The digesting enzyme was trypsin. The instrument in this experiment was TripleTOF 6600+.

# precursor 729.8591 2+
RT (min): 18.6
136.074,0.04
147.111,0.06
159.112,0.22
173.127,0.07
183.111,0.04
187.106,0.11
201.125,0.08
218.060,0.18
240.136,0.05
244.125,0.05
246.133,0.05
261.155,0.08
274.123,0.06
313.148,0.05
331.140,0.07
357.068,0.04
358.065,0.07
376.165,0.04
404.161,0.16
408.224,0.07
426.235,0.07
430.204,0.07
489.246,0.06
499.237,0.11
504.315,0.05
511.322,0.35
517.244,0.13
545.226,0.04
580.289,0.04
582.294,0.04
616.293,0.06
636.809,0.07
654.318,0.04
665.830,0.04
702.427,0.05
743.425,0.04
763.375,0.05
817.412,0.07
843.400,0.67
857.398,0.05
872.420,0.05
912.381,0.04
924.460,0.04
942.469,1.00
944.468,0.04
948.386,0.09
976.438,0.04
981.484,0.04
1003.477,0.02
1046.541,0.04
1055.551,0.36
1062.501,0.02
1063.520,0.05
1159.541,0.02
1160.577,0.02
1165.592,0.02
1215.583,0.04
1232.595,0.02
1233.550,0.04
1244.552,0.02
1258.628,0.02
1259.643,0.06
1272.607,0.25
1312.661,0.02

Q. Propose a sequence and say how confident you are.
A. SVGC[Carbamidomethyl]IVDGC[Carbamidomethyl]PPGLK
Est. probability: 0.99

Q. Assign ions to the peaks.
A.
147.111 y1
511.322 y5
843.400 y8
942.469 y9
1055.551 y10
1215.583 y11
1272.607 y12
636.809 y12++
187.106 b2
244.125 b3
404.161 b4
517.244 b5
948.386 b9
654.318 y6-NH3
924.460 y9-H2O
499.237 b5-H2O
159.112 a2
376.165 a4
489.246 a5
218.060 GC[Carbamidomethyl] internal
274.123 C[Carbamidomethyl]I internal
331.140 GC[Carbamidomethyl]I internal